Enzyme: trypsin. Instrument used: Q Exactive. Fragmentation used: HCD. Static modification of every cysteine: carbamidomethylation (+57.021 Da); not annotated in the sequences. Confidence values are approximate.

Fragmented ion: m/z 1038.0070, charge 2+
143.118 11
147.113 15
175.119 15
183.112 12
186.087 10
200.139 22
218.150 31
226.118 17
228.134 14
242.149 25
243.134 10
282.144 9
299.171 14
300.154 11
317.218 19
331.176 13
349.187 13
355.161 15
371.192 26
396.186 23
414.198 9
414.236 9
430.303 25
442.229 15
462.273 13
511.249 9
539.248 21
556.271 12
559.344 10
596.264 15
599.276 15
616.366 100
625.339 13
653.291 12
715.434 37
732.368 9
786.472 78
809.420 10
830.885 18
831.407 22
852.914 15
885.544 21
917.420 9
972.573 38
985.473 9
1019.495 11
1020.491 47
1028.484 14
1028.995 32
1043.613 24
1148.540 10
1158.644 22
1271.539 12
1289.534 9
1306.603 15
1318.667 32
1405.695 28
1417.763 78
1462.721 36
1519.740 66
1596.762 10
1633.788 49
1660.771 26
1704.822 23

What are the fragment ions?
y6 (616.366), y8 (786.472), y16 (1519.740), y17 (1633.788), y10 (972.573), y7 (715.434), y15 (1462.721), p-H2O++ (1028.995), y13 (1318.667), y2 (218.150), y14 (1405.695), b4 (371.192), b3 (242.149), y4 (430.303), y11 (1043.613), y18 (1704.822), y12 (1158.644), y2-H2O (200.139), y9 (885.544), b6-NH3 (539.248), y3 (317.218), b7-NH3 (596.264), y1 (147.113), b5 (442.229), y18++ (852.914), internal AVG (228.134), b8-NH3 (653.291), b14-H2O (1271.539), b6 (556.271), internal GLE (300.154), y5 (559.344), internal AN (186.087), internal LE (243.134), b14 (1289.534), a5 (414.236), internal GLE-H2O (282.144)

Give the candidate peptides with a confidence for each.
1. AGLEANGGSCDASVAVGELVAK, confident, 99%

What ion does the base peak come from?
m/z 616.366 corresponds to y6, i.e. the last 6 residues (GELVAK), charge 1+.

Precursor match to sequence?
Since the calculated m/z is 1038.0073, the error works out to -0.3 ppm.

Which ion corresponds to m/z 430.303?
Peak at m/z 430.303, assigned y4: the last 4 residues (LVAK), charge 1+.